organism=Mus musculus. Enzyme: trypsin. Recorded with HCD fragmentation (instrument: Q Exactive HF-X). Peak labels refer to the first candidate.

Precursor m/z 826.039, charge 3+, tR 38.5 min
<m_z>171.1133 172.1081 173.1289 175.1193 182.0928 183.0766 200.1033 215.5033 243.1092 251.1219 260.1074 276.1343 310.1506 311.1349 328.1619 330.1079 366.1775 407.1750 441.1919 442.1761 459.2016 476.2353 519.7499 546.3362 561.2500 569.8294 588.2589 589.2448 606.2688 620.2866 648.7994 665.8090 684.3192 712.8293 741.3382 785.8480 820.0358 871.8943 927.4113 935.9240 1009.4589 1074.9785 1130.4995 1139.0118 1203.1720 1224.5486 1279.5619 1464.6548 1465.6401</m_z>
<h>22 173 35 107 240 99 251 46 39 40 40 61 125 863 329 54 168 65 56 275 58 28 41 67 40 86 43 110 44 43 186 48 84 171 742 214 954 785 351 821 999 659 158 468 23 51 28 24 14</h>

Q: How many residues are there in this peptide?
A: It has 26 residues.

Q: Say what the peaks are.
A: 175.1193 (y1); 476.2353 (y10^2+); 519.7499 (y11^2+); 620.2866 (y14^2+); 648.7994 (y15^2+); 684.3192 (y16^2+); 712.8293 (y17^2+); 741.3382 (y18^2+); 871.8943 (y20^2+); 935.9240 (y21^2+); 1009.4589 (y22^2+); 1074.9785 (y23^2+); 1139.0118 (y24^2+); 200.1033 (b2); 328.1619 (b3); 459.2016 (b4); 606.2688 (b5); 1279.5619 (y15-NH3); 1464.6548 (y18-NH3); 927.4113 (y21-NH3^2+); 1130.4995 (y24-NH3^2+); 182.0928 (b2-H2O); 183.0766 (b2-NH3); 310.1506 (b3-H2O); 311.1349 (b3-NH3); 441.1919 (b4-H2O); 442.1761 (b4-NH3); 588.2589 (b5-H2O); 589.2448 (b5-NH3); 172.1081 (a2); 820.0358 (prec-H2O^3+); 243.1092 (int(QN)); 260.1074 (int(QM)); 276.1343 (int(FQ)); 407.1750 (int(QMF))

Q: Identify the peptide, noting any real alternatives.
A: QAQMFQNFGGAGGGSSGTGSSSSGRR
Posterior probability: 99%

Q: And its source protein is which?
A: Transcription factor 20 (Tcf20, Q9EPQ8), residues 34 to 59.